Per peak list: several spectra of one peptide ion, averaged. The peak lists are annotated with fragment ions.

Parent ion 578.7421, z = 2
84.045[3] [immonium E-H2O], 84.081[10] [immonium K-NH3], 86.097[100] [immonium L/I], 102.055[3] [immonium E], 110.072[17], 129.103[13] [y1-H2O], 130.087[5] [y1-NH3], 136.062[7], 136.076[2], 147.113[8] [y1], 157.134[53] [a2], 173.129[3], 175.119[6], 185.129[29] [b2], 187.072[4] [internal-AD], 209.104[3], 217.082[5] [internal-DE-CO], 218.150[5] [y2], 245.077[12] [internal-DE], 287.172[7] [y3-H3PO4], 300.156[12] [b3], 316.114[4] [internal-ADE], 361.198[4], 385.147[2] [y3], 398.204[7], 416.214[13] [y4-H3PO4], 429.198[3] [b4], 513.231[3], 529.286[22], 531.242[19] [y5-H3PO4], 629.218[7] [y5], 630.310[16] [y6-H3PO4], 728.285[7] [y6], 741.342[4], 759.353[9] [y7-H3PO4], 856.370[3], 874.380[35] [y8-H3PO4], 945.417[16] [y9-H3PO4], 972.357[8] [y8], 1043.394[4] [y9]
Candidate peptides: {"LADEVDES(ph)AK": "99%"}
Chemical formula: C44H74N11O23P
Theoretical neutral mass: 1155.4697 Da
Taxon: Escherichia coli
Stretches of unproven order: D6-E7

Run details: Sample source (organism): Escherichia coli. Acquired with HCD fragmentation.